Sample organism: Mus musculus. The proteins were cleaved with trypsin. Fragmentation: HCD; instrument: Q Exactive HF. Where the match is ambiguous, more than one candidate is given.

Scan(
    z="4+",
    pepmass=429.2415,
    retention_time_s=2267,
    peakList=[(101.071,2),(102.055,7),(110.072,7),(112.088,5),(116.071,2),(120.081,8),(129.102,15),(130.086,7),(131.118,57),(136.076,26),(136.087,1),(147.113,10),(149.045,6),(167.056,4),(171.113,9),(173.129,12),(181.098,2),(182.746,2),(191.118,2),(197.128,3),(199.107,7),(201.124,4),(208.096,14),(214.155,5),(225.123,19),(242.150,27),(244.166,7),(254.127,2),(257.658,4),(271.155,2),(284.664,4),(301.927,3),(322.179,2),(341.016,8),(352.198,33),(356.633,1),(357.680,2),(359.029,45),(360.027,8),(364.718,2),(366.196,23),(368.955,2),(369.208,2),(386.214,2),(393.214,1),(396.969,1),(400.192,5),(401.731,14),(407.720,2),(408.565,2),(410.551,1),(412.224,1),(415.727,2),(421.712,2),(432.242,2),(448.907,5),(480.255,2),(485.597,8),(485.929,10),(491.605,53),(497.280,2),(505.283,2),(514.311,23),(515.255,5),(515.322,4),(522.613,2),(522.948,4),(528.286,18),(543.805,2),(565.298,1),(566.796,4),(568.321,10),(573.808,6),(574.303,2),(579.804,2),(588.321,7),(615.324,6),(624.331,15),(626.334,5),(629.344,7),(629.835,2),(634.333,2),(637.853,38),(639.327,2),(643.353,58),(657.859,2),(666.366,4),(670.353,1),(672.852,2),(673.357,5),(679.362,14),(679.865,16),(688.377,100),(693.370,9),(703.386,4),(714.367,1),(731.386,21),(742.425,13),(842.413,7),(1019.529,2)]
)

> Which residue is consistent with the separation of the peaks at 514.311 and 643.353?
Observed difference: 129.042. Matching residue: glutamate (E). Residue mass: 129.043.

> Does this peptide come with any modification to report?
No, there is none to report.

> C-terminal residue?
Lysine (K).

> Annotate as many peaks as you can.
[(147.113, "y1 +K"), (244.166, "y2 +P"), (514.311, "y4 +NR"), (257.658, "y4 2+"), (643.353, "y5 +E"), (322.179, "y5 2+"), (742.425, "y6 +V"), (1019.529, "y8 +NY"), (588.321, "y9 2+ +R"), (637.853, "y10 2+ +V"), (688.377, "y11 2+ +T"), (491.605, "y12 3+ +P"), (368.955, "y12 4+"), (242.150, "b2 +LQ"), (129.102, "y1-H2O"), (130.086, "y1-NH3"), (497.280, "y4-NH3"), (579.804, "y9-NH3 2+"), (629.344, "y10-NH3 2+"), (679.865, "y11-NH3 2+"), (225.123, "b2-NH3"), (214.155, "a2"), (171.113, "int(PT-CO)"), (173.129, "int(TV-CO)"), (181.098, "int(PT-H2O)"), (199.107, "int(PT)"), (201.124, "int(TV)"), (400.192, "int(ENR)"), (568.321, "int(PTVRN)"), (731.386, "int(PTVRNY)"), (101.071, "imm(Q)"), (102.055, "imm(E)"), (112.088, "imm(R-NH3)"), (136.076, "imm(Y)"), (369.208, "y12 4+ 13C")]

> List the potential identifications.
{"LQPTVRNYVENRPK": 0.99}